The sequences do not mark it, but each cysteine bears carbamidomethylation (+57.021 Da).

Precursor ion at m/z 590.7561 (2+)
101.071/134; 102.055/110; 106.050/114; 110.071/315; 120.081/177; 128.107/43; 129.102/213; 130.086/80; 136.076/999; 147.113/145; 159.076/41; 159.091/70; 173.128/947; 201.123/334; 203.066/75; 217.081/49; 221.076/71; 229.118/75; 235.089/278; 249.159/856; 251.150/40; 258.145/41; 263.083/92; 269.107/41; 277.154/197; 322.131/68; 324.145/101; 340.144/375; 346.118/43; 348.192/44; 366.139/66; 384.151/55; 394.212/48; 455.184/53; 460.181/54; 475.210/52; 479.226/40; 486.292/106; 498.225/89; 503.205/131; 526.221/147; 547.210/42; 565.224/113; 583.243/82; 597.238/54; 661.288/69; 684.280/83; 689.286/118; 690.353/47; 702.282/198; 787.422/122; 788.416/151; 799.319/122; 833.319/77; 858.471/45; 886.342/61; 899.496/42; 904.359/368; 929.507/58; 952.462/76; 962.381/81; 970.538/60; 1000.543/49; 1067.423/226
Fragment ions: 106.050 y1 +S, 221.076 y2 +D, 565.224 y5 +WGT, 702.282 y6 +H, 833.319 y7 +M, 904.359 y8 +A, 1067.423 y9 +Y, 277.154 b2 +IY, 348.192 b3 +A, 479.226 b4 +M, 203.066 y2-18, 547.210 y5-18, 684.280 y6-18, 886.342 y8-18, 249.159 a2, 159.076 int(GT), 217.081 int(TD), 269.107 int(MH), 324.145 int(HW), 340.144 int(AMH), 455.184 int(MHW), 460.181 int(WGTD), 503.205 int(YAMH), 526.221 int(AMHW), 110.071 Imm-H, 136.076 Imm-Y, 159.091 Imm-W
Suggested sequence: IYAMHWGTDS - 0.99
Modified residues: none | Theoretical neutral mass: 1179.5019 Da | Precursor error: -3.6 ppm | Cleavages seen: 7 of 9 | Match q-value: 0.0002 | Order taken from the database: W6-T8

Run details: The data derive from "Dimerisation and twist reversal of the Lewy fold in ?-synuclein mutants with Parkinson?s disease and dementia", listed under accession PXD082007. The sample material stems from Homo sapiens. Sample details: material: brain; extract: sarkosyl-insoluble fraction; method: label-free LC-MS/MS, Q Exactive Plus. Enzyme: trypsin. Peptide fragmentation: HCD.